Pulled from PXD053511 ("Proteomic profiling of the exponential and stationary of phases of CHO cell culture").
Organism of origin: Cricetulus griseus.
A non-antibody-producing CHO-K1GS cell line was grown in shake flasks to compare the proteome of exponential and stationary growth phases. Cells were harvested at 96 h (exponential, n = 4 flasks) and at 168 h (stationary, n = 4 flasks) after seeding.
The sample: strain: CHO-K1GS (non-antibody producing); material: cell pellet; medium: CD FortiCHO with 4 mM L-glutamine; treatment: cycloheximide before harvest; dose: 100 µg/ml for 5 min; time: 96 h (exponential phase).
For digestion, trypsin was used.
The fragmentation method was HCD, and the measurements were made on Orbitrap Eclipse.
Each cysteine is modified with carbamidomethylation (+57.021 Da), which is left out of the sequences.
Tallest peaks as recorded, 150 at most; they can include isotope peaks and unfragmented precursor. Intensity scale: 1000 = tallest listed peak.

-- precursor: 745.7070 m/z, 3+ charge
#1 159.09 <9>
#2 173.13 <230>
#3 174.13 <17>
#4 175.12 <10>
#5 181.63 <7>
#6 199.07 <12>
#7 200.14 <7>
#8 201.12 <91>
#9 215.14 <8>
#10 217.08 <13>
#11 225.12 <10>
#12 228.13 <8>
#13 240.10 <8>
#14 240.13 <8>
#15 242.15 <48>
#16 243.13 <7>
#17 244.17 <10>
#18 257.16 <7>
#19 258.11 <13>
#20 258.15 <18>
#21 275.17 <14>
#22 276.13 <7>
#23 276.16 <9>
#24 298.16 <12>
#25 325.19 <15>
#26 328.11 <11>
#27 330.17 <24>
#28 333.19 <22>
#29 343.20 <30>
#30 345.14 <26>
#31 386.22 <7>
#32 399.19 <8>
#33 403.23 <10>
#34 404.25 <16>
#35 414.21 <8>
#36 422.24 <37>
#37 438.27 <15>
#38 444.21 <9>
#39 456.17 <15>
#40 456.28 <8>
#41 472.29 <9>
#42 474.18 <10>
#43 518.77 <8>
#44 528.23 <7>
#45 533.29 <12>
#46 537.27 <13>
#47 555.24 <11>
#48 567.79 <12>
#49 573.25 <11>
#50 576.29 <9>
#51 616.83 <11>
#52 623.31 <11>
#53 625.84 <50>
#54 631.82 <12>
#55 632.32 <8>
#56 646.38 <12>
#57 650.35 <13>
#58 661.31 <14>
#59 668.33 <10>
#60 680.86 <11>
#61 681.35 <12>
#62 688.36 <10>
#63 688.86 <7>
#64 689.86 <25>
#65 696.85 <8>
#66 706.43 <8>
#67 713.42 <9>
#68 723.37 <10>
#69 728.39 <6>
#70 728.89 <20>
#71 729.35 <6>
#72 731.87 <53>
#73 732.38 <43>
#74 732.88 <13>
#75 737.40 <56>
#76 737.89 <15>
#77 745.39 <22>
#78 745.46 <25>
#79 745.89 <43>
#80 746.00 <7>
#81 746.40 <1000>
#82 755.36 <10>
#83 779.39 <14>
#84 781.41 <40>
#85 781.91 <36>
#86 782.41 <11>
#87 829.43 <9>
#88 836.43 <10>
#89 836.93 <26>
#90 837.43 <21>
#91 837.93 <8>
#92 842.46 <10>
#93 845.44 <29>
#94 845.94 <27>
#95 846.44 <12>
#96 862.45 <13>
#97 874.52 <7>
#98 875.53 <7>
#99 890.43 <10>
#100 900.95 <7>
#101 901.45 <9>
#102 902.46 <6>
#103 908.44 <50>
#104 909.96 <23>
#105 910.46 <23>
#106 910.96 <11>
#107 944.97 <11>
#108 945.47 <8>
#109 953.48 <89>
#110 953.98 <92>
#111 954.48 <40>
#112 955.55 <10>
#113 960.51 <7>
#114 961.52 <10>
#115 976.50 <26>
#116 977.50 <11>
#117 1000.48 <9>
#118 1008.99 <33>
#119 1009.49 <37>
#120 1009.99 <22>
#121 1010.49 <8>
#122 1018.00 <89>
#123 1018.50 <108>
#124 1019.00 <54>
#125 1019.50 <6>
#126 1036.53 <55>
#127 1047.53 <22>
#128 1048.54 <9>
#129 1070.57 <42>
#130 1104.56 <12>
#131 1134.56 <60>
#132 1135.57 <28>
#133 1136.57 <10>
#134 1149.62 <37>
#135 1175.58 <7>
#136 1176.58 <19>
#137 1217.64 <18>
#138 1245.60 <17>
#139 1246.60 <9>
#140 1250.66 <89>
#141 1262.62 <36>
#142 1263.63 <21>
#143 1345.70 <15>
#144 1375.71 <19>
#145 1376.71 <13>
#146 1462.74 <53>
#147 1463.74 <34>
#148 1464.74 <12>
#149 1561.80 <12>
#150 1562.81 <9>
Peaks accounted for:
276.16,y2
404.25,y3
533.29,y4
646.38,y5
862.45,y7
976.50,y8
1047.53,y9
1134.56,y10
567.79,y10^2+
1262.62,y11
631.82,y11^2+
1375.71,y12
688.36,y12^2+
1462.74,y13
731.87,y13^2+
1561.80,y14
781.41,y14^2+
845.44,y15^2+
909.96,y16^2+
953.48,y17^2+
1018.00,y18^2+
201.12,b2
330.17,b3
258.15,y2-18
1245.60,y11-17
623.31,y11-17^2+
836.43,y15-18^2+
836.93,y15-17^2+
900.95,y16-18^2+
901.45,y16-17^2+
944.97,y17-17^2+
1008.99,y18-18^2+
399.19,b4-18
528.23,b5-18
755.36,b7-18
173.13,a2
199.07,int ES-18
200.14,int QV-28
215.14,int LE-28
217.08,int ES
225.12,int LE-18
228.13,int QV
240.10,int EQ-18
243.13,int LE
258.11,int EQ
345.14,int SEQ
444.21,int SEQV
474.18,int ESEQ
174.13,a2 13C
632.32,y11^2+ 13C
688.86,y12^2+ 13C
732.38,y13^2+ 13C
732.88,y13^2+ 13C2
781.91,y14^2+ 13C
782.41,y14^2+ 13C2
837.43,y15-17^2+ 13C
837.93,y15-17^2+ 13C2
845.94,y15^2+ 13C
846.44,y15^2+ 13C2
910.46,y16^2+ 13C
910.96,y16^2+ 13C2
945.47,y17-17^2+ 13C
953.98,y17^2+ 13C
954.48,y17^2+ 13C2
977.50,y8 13C
1009.49,y18-18^2+ 13C
1009.99,y18-18^2+ 13C2
1010.49,y18-18^2+ 13C3
1018.50,y18^2+ 13C
1019.00,y18^2+ 13C2
1019.50,y18^2+ 13C3
1048.54,y9 13C
1135.57,y10 13C
1136.57,y10 13C2
1246.60,y11-17 13C
1263.63,y11 13C
1376.71,y12 13C
1463.74,y13 13C
1464.74,y13 13C2
1562.81,y14 13C
Possible identities:
1. SLESEQVSLQSANSELEKEK (confidence 99%)
Modifications: none
Calculated monoisotopic mass: 2234.0914 Da
Precursor mass error: +3.5 ppm
Intensity explained: 48%
Backbone bonds with an ion: 16 of 19
Residues whose order the peaks leave open: S1-L2, S14-E15, E19-K20
Likely also present: LQTLKEELDFQK, charge 2, m/z 746.41; its peaks: b2 242.15, y2 275.17, b3 343.20, y3 422.24, b4 456.28, y4 537.27, y5 650.35, b6 713.42, y6 779.39, b7 842.46, y7 908.44, b8 955.55, y8 1036.53, b9 1070.57, y9 1149.62, b10 1217.64, y10 1250.66, b11 1345.70